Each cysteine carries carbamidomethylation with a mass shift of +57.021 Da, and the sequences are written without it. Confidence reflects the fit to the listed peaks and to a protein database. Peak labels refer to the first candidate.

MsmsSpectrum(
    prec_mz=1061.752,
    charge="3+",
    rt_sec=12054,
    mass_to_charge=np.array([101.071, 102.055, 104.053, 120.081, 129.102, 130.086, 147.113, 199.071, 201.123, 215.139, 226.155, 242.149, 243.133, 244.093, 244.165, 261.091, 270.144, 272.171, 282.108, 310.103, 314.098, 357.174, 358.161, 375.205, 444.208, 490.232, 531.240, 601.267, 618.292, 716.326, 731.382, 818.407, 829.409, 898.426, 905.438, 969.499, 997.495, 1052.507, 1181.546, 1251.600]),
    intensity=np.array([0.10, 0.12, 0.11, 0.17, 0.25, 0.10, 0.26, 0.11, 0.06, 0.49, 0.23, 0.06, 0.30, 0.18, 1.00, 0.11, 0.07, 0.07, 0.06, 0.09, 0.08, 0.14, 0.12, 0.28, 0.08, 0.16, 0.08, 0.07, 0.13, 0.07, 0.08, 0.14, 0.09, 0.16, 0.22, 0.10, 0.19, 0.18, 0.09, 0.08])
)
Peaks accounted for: y1 at 147.113, y2 at 244.165, y3 at 375.205, y4 at 490.232, y5 at 618.292, y7 at 818.407, y8 at 905.438, y9 at 1052.507, y10 at 1181.546, b2 at 243.133, b3 at 358.161, b7 at 829.409, y1-H2O at 129.102, y1-NH3 at 130.086, y2-H2O at 226.155, y5-NH3 at 601.267, b8-H3PO4 at 898.426, b9-H3PO4 at 997.495, a2 at 215.139, int(SL) at 201.123, int(LQ) at 242.149, int(QD) at 244.093, int(EM) at 261.091, int(LQD) at 357.174, int(SLQD) at 444.208, immonium Q at 101.071, immonium E at 102.055, immonium M at 104.053, immonium F at 120.081
Candidate sequences: {"LEDSEVRS(ph)VAS(ph)NQS(ph)EMEFSSLQDMPK": 0.85, "LEDS(ph)EVRSVAS(ph)NQS(ph)EMEFSSLQDMPK": 0.10}
Too few site-determining ions to place the modification firmly.
Modified residues: phosphorylation on S8, phosphorylation on S11 and phosphorylation on S14 | Chemical formula: C121H198N33O57P3S2 | Theoretical neutral mass: 3182.2264 Da | Bond coverage: 12 of 25 | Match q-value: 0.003 | Protein match: Cell cycle and apoptosis regulator protein 2 (CCAR2, Q8N163) | Protein's organism: Homo sapiens

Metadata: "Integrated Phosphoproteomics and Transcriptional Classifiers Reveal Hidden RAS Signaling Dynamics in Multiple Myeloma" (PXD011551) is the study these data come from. The material is from Homo sapiens. Conditions of this sample: health: multiple myeloma; strain: MM.1S; extract: phosphopeptide enrichment (Fe3+-IMAC). enzyme=trypsin. Data were collected with HCD fragmentation on Q Exactive Plus.